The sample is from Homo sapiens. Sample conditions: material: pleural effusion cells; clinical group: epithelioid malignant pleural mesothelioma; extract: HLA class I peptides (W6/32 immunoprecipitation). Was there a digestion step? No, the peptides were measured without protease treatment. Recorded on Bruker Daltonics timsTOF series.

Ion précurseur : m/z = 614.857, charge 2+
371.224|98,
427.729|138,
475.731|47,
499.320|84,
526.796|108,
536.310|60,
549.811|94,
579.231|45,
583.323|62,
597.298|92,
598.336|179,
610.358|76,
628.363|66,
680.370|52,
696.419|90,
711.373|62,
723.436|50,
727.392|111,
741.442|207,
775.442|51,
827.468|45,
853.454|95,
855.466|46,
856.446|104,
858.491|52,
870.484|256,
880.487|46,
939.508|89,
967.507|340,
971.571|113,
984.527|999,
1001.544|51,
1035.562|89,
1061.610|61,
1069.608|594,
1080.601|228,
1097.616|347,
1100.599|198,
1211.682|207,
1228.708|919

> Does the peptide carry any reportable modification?
No, none to report.

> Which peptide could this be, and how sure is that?
KEIKELENLL
P(correct): 0.99

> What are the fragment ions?
y7 858.49; y8 971.57; y9 1100.60; b3 371.22; b4 499.32; b5 628.36; b6 741.44; b7 870.48; b8 984.53; b9 1097.62; b5-H2O 610.36; b6-H2O 723.44; b7-NH3 853.45; b8-NH3 967.51; b9-NH3 1080.60; a9 1069.61; parent 1228.71